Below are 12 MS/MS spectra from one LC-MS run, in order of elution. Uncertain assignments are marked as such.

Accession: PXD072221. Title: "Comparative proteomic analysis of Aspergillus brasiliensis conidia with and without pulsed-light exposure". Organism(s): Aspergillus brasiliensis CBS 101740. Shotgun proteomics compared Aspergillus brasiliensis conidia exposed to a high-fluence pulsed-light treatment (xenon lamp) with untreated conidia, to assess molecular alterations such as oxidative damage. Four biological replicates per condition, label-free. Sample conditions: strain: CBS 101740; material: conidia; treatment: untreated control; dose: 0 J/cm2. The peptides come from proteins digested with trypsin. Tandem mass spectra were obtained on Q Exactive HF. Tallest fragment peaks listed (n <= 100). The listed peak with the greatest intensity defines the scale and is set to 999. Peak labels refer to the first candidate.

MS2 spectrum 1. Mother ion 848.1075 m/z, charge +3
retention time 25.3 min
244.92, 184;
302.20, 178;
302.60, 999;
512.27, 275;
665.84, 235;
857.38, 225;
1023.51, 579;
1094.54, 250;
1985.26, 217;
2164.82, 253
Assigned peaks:
ion	m/z
y10	1023.51
y10(2+)	512.27
y11 +A	1094.54
b13-H2O(2+)	665.84
Putative peptide: GHIKPAVSEQEATVAPPSAAQPEAR at M+1 (60%)
Observed mass: 2541.301 Da (M+1 peak)

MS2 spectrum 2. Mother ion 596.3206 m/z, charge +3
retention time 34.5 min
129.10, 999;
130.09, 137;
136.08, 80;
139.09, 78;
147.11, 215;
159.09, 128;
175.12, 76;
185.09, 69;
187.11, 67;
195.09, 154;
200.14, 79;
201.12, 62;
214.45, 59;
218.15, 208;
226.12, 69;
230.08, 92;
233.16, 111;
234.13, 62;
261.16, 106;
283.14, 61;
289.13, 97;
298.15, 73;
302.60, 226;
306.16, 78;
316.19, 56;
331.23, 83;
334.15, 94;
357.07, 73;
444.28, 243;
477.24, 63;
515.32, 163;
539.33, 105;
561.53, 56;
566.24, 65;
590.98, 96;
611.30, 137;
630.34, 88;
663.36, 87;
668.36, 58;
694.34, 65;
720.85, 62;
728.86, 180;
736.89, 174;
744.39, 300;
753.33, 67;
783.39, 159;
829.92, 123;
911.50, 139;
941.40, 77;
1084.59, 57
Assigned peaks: none made
Putative peptide: no confident match
Observed mass: 1785.940 Da

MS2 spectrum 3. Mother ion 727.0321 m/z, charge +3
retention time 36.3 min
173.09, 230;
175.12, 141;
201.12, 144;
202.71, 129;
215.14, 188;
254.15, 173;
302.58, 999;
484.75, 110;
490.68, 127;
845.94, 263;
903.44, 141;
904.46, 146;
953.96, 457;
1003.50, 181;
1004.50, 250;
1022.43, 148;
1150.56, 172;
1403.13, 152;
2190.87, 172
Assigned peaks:
ion	m/z
y9	1150.56
y14(2+)	845.94
y15(2+) +D	903.44
y16(2+) +T	953.96
y17(2+) +V	1003.50
b2 +AT	173.09
b3-H2O	254.15
Putative peptide: ATVTDSPLDKKVEMC[+57.0215]NLEK at M+1 (90%)
Modified residues: carbamidomethylation on C15
Observed mass: 2178.074 Da (M+1 peak)

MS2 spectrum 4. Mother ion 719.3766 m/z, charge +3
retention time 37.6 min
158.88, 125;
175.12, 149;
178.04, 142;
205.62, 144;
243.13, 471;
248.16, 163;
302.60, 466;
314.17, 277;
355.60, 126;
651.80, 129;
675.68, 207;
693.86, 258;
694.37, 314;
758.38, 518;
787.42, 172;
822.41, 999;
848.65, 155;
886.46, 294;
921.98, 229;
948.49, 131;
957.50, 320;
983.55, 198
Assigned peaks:
ion	m/z
y1 +R	175.12
y12(2+)	693.86
y13(2+) +E	758.38
y14(2+) +Q	822.41
y15(2+) +K	886.46
y16(2+) +A	921.98
y17(2+) +A	957.50
b2 +LE	243.13
b3 +A	314.17
y17-H2O(2+)	948.49
y12(2+) 13C	694.37
Putative peptide: LEAAKQEAANVAE[+14.0157]ELRPM[+15.9949]R (15%); LEAAKQEAANVAEE[+14.0157]LRPM[+15.9949]R (15%); LEAAKQEAANVAEELR[+14.0157]PM[+15.9949]R (10%)
Localization is not certain.
Observed mass: 2155.108 Da

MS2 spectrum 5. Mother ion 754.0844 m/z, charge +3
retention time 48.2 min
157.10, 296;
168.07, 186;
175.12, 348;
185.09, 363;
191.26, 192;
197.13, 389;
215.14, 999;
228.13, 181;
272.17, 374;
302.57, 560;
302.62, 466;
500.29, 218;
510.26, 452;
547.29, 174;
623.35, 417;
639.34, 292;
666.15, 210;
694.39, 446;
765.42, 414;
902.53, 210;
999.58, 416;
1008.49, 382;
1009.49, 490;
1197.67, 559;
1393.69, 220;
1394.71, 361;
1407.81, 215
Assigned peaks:
ion	m/z
y8	902.53
y9 +P	999.58
y9(2+)	500.29
y11 +PT	1197.67
y13 +PL	1407.81
b2 +SP	185.09
a2	157.10
Putative peptide: SPNTLTTHPLPTPSTNQVLIK at M+1 (90%)
Modified residues: none
Observed mass: 2259.231 Da (M+1 peak)

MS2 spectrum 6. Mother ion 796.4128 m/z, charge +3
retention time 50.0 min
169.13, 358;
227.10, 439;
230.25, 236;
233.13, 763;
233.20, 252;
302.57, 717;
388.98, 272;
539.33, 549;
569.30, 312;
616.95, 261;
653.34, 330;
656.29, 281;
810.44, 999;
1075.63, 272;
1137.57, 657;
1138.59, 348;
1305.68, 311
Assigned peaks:
ion	m/z
y8	810.44
y11 +PET	1137.57
y11(2+)	569.30
y13 +PA	1305.68
y13(2+)	653.34
b9-H2O	656.29
Putative peptide: SAGGAASATAPAPAPAPETPGPDVLGR at M+1 (60%)
Observed mass: 2386.217 Da (M+1 peak)

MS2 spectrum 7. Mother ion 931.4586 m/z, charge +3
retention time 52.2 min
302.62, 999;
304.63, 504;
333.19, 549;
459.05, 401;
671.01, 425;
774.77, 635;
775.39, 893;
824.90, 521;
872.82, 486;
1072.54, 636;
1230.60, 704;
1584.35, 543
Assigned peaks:
ion	m/z
y2 +WK	333.19
b9	1072.54
b13(2+)	775.39
b14(2+) +V	824.90
Putative peptide: RDDFKLPAEPENHVEEGPEIGVWK at M+1 (60%)
Observed mass: 2791.354 Da (M+1 peak)

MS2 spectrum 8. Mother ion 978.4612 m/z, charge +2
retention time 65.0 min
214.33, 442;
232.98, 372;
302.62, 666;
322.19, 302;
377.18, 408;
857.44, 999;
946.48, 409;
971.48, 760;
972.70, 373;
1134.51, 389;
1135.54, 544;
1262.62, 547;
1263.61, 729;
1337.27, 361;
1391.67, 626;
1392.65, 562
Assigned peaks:
ion	m/z
y8	857.44
y9 +N	971.48
y11 +QY	1262.62
y12 +E	1391.67
b4	377.18
Putative peptide: TGFAWEQYNPETGIGQR at M+2 (85%)
Modified residues: none
Observed mass: 1954.908 Da (M+2 peak)

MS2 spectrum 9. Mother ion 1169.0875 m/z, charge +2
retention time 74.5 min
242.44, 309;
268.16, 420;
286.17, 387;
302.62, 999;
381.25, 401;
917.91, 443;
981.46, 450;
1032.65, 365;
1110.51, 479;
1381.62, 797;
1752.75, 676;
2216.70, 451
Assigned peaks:
ion	m/z
y8	981.46
y9 +E	1110.51
y12 +GTI	1381.62
b3 +VVS	286.17
b3-H2O	268.16
b4-H2O	381.25
Putative peptide: VVSILAGGQEGTIEEDNFDLTK at M+2 (60%)
Observed mass: 2336.160 Da (M+2 peak)

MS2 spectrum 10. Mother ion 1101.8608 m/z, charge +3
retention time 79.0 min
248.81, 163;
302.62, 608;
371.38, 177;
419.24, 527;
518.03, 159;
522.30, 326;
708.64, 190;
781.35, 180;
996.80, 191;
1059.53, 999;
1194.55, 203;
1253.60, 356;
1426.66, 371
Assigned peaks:
ion	m/z
y3 +FPR	419.24
y8	1059.53
y10 +GH	1253.60
y25(2+)	1426.66
b5	522.30
Putative peptide: LVTHALGGEGYLNFEGN[+0.9840]EFGHPEWLDFPR at M+1 (25%); LVTHALGGEGYLN[+0.9840]FEGNEFGHPEWLDFPR at M+1 (20%); LVTHALGGEGYLNFEGNEFGHPEWLDFPR at M+2 (15%)
Deamidation and a 13C precursor both add about 1 Da.
Observed mass: 3302.561 Da (M+1 peak)

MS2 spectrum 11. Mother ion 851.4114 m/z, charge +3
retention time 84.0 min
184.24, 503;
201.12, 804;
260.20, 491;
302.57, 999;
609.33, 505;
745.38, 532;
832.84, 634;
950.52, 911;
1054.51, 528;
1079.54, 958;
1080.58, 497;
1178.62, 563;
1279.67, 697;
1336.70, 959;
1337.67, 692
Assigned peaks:
ion	m/z
y2 +IK	260.20
y5 +DAY	609.33
y8 +DLL	950.52
y9 +E	1079.54
y10 +V	1178.62
y11 +T	1279.67
y12 +G	1336.70
int TV	201.12
Putative peptide: QGWEEDKDNIGTVEDLLDAYIK at M+1 (85%)
Modified residues: none
Observed mass: 2551.212 Da (M+1 peak)

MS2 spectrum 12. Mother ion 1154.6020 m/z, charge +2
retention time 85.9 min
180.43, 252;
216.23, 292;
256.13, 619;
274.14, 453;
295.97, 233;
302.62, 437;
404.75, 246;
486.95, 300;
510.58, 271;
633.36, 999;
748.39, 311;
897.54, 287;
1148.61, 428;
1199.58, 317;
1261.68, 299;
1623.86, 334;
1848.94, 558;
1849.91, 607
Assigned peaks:
ion	m/z
y5	633.36
y6 +D	748.39
y10	1148.61
y11 +L	1261.68
y16	1848.94
b3 +SSV	274.14
b3-H2O	256.13
Putative peptide: SSVLAPNFDNLSLSIDPFLEK at M+2 (85%)
Modified residues: none
Observed mass: 2307.189 Da (M+2 peak)